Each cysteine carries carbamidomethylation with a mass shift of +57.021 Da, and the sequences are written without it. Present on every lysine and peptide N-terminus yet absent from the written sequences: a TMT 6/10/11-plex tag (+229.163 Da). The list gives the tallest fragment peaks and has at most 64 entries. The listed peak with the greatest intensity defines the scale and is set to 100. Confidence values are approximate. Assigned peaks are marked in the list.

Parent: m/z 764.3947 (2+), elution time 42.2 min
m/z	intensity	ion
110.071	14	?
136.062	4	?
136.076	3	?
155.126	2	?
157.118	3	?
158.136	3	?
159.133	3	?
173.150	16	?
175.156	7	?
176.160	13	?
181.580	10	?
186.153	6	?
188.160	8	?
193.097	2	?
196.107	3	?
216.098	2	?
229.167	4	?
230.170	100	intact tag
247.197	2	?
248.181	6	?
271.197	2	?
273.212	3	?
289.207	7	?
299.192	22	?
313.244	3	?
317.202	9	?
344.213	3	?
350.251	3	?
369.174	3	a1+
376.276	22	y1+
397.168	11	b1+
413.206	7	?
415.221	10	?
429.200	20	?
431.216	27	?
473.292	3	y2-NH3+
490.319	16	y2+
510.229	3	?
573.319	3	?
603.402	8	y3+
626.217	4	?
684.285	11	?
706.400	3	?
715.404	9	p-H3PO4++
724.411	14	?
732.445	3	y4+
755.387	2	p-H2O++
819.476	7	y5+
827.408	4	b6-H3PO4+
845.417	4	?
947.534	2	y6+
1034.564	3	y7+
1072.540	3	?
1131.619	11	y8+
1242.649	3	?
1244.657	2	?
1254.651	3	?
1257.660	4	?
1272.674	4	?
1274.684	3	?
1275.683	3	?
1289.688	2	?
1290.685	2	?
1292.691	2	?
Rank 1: S[Phospho]PSQSEINK
Est. probability: 99%
Molecular formula: C56[13C]8H109N14[15N]2O24P
Monoisotopic mass: 1526.7747 Da
Bond coverage: 8 of 8
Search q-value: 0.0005
Taxon: Plasmodium falciparum

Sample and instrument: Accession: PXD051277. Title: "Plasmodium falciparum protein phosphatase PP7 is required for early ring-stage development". This one is from Plasmodium falciparum 3D7. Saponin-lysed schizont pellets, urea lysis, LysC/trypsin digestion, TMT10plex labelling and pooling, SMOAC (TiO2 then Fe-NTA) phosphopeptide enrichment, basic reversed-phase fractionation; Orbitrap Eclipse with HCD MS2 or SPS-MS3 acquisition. Sample details: strain: 3D7 DiCre PP7-HA:loxP; material: schizonts (saponin-lysed parasite pellet); medium: RPMI 1640 with Albumax II in human erythrocytes; extract: SMOAC phosphopeptide enrichment, basic reversed-phase fractionation; tmt channels: vehicle (DMSO) vs rapamycin-induced PP7 disruption, 5 each; fraction: fraction 4. The proteins had been digested by trypsin. MS2 spectra: HCD, acquired on Orbitrap Eclipse.